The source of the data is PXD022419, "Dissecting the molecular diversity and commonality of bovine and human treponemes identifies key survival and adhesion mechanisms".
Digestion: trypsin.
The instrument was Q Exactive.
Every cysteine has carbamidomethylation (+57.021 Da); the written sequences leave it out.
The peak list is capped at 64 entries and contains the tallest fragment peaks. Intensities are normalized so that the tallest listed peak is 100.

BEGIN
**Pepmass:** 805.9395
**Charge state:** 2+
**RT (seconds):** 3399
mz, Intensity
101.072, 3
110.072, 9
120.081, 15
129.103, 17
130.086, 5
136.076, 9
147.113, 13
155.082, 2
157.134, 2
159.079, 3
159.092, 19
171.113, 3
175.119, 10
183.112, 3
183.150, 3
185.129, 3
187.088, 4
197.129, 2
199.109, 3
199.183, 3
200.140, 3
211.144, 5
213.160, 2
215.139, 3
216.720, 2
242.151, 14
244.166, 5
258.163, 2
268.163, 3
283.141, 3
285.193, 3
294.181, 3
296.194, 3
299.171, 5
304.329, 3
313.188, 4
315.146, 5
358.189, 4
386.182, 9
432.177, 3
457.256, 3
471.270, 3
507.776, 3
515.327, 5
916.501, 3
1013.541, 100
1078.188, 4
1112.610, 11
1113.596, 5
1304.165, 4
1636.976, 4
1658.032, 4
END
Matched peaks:
| m/z | ion |
|---|---|
| 175.119 | y1 |
| 515.327 | y4 |
| 1013.541 | y9 |
| 1112.610 | y10 |
| 185.129 | b2 |
| 242.151 | b3 |
| 313.188 | b4 |
| 157.134 | a2 |
| 285.193 | a4 |
| 155.082 | int PG |
| 197.129 | int VP |
| 283.141 | int PGQ |
| 315.146 | int GAW |
| 386.182 | int AGAW |
| 101.072 | imm Q |
| 159.092 | imm W |
Proposed peptide: IAGAWVPGQSENLLR
Certainty: near certain, 99%
Modified residues: none; Formula: C72H115N21O21; Calculated mass: 1609.8576 Da; Error: +4.2 ppm; Intensity explained: 54%; Bonds covered: 7 of 14; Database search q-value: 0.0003; Measured neutral mass: 1609.864 Da; Residues whose order the peaks leave open: I1-A2, P7-E11, N12-L14